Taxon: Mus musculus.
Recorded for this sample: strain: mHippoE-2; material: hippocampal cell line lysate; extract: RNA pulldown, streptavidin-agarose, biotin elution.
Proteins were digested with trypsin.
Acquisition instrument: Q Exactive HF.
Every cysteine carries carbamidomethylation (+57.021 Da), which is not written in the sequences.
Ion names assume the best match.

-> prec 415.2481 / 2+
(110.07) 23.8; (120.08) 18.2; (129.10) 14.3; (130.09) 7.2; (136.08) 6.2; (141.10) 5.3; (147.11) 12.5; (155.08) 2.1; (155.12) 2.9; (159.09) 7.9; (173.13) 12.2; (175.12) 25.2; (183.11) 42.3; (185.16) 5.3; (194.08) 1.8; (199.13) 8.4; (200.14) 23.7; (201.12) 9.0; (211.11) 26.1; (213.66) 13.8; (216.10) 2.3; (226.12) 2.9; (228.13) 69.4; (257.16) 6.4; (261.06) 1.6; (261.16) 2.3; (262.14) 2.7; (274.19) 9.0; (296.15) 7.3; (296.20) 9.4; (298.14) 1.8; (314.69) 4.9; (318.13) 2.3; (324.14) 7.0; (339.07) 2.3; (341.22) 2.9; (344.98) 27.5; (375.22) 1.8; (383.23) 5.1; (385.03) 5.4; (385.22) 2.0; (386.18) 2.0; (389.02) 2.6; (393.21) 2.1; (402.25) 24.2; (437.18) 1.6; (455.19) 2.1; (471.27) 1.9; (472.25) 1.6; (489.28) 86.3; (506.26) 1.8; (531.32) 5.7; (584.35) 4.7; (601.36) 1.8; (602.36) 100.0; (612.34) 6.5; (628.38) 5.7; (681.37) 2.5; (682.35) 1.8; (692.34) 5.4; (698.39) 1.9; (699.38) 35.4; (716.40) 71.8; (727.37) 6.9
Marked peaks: 602.36 -> y5; 489.28 -> y4; 716.40 -> y6; 228.13 -> b2; 183.11 -> internal-LS-H2O; 699.38 -> y6-NH3; 211.11 -> b2-NH3; 175.12 -> y1; 402.25 -> y3; 200.14 -> a2; 173.13 -> internal-LS-CO; 201.12 -> internal-LS; 274.19 -> y2; 257.16 -> y2-NH3; 584.35 -> y5-H2O; 341.22 -> b3; 216.10 -> internal-SQ; 385.22 -> y3-NH3; 471.27 -> y4-H2O; 698.39 -> y6-H2O; 472.25 -> y4-NH3
Proposed peptide: LNLSQVR (0.99)
Modifications: none
Intensity explained: 68%
Bond coverage: 6 of 6
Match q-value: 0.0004
Source protein: ATP-dependent RNA helicase DDX1 (Ddx1, Q91VR5)
Taxon: Mus musculus